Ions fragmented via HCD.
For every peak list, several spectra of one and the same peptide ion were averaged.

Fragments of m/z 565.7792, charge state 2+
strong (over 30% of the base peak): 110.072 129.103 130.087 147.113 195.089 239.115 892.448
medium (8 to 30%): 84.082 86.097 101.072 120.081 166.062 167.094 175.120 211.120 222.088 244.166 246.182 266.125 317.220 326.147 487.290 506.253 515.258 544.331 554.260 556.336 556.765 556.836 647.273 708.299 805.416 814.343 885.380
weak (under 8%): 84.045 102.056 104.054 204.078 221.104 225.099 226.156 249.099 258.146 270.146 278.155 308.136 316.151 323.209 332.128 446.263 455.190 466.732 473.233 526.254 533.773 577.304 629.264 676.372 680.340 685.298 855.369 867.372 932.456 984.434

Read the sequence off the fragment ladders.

The 2+ precursor ion, m/z 565.7792, has neutral mass 1129.544 Da.

Here is the y series, read from the C-terminus and starting from water plus a proton (19.018):
y1 147.113: +128.095 = K
y2 246.182: +99.069 = V
y3 317.220: +71.038 = A
y4 446.263: +129.043 = E
y5 577.304: +131.041 = M
y6 676.372: +99.068 = V
y7 805.416: +129.044 = E
y8 892.448: +87.032 = S
Final y -> MH+: 238.10 = maybe H + T; order not shown

The b ions, taken from the N-terminus, build up from a proton (1.007):
b2 239.115: +238.108 = maybe H + T; order not shown
b3 326.147: +87.032 = S
b4 455.190: +129.043 = E
b5 554.260: +99.070 = V
b6 685.298: +131.038 = M
b7 814.343: +129.045 = E
b8 885.380: +71.037 = A
Going from the last b ion to the whole peptide (MH+ minus water): 227.16 = maybe K + V; order not shown

So far the sequence reads <gap 238.108>SEVMEAVK, with masses in place of the unread parts.

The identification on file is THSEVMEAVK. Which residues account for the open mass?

238.108 = TH (calculated 238.107)
Peptide mass: 1129.544 Da (calculated).

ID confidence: 99%
Fragment assignments:
84.045 → E-H2O immonium
84.082 → K-NH3 immonium
102.056 → E immonium
104.054 → M immonium
110.072 → H immonium
129.103 → y1-H2O
130.087 → y1-NH3
147.113 → y1
211.120 → a2
221.104 → b2-H2O
225.099 → internal HS
239.115 → b2
246.182 → y2
308.136 → b3-H2O
316.151 → internal SEV
317.220 → y3
326.147 → b3
332.128 → internal MEA
446.263 → y4
455.190 → b4
506.253 → y9-H2O^2
515.258 → y9^2
554.260 → b5
577.304 → y5
676.372 → y6
685.298 → b6
805.416 → y7
814.343 → b7
867.372 → b8-H2O
885.380 → b8
892.448 → y8